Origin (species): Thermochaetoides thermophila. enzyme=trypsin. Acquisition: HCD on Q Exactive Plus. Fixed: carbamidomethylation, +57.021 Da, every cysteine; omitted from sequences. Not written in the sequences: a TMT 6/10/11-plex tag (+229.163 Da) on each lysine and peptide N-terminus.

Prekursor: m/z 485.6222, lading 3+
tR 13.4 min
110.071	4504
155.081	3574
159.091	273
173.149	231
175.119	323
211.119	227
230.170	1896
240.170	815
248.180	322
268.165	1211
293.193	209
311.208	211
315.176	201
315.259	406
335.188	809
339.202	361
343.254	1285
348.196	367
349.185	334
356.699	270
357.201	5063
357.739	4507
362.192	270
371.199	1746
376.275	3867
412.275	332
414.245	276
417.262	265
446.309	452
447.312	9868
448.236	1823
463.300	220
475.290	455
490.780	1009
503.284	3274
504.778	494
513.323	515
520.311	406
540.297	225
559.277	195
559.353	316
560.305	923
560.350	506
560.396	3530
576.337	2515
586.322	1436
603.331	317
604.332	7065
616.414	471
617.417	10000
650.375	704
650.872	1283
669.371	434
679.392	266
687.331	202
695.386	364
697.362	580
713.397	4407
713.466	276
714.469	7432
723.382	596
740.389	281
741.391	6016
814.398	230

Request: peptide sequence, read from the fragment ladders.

With m/z 485.6222 and charge 3+, the precursor has a neutral mass of 1453.845 Da.

We read the y series from the C-terminus, starting from water plus a proton (19.018):
y1 376.275: +357.257 = K(+229.16)
y2 447.312: +71.037 = A
y3 560.396: +113.084 = L/I
y4 617.417: +57.021 = G
y5 714.469: +97.052 = P
Remaining mass between the last y ion and MH+: 740.38 = an unassigned stretch

b series, reading in from the N-terminus, initial value a proton (1.007):
b1 343.254: +342.247 = L/I with the terminal +229.16
b2 503.284: +160.030 = C(+57.02)
b3 604.332: +101.048 = T
b4 741.391: +137.059 = H

The peptide matched here is LCTHPGIAK; its mass is calculated as 1453.848 Da. Note that the steps do not separate L from I.

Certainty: 0.99
Ion assignments: 376.275 = y1; 447.312 = y2; 560.396 = y3; 617.417 = y4; 714.469 = y5; 357.739 = y5^2; 343.254 = b1; 503.284 = b2; 604.332 = b3; 741.391 = b4; 371.199 = b4^2; 448.236 = b6^2; 504.778 = b7^2; 540.297 = b8^2; 586.322 = b3-H2O; 723.382 = b4-H2O; 362.192 = b4-H2O^2; 315.259 = a1; 475.290 = a2; 576.337 = a3; 713.397 = a4; 155.081 = int PG; 268.165 = int PGI; 339.202 = int PGIA; 110.071 = imm(H); 230.170 = cleaved tag